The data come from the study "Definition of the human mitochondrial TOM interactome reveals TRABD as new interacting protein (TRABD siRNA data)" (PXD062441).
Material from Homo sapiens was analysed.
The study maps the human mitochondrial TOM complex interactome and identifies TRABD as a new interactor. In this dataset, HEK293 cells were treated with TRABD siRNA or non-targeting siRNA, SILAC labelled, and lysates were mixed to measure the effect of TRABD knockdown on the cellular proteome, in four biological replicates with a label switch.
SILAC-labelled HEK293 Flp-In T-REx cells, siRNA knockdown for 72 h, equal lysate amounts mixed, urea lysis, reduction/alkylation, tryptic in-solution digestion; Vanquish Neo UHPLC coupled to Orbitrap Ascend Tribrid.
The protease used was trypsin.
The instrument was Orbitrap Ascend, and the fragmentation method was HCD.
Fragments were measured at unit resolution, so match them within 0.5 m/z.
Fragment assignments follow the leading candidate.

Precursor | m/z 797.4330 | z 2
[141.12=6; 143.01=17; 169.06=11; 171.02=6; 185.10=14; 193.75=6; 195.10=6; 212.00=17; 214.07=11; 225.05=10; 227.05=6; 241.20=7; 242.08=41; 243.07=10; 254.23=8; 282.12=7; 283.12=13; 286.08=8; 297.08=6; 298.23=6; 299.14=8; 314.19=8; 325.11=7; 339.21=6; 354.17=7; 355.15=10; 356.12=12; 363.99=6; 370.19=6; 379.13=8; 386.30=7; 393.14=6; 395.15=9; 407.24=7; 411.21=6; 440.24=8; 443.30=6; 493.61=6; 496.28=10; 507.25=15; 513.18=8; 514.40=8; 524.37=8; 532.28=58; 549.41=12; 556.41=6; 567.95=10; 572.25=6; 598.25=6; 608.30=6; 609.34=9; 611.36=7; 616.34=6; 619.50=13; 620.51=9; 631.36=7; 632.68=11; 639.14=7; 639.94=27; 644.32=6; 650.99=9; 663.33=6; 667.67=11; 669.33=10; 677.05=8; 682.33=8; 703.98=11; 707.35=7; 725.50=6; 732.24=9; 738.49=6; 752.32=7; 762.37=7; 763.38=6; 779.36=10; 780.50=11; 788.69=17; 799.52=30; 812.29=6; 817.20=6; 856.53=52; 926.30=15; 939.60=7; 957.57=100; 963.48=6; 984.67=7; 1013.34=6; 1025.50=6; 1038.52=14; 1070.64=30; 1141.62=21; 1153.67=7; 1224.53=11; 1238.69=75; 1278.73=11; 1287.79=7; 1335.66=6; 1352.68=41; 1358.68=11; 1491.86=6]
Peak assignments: 185.10 y1, 532.28 y4, 631.36 y5, 799.52 y7, 856.53 y8, 957.57 y9, 1070.64 y10, 1141.62 y11, 1238.69 y12, 1352.68 y13, 677.05 y13(2+), 242.08 b2, 356.12 b3, 524.37 b5, 738.49 b7, 963.48 b10, 254.23 y2-18, 1335.66 y13-17, 225.05 b2-17, 339.21 b3-17, 507.25 b5-17, 214.07 a2, 496.28 a5, 609.34 a6, 788.69 prec-18(2+)
Proposed peptides:
* LQNPAITGPAVPYSR[Label:13C(6)15N(4)] (0.99)
Modified residues: a heavy SILAC label on R15 | Matched intensity: 49% | Backbone bonds with an ion: 10 of 14 | Organism: Homo sapiens | Precursor neutral mass: 1592.851 Da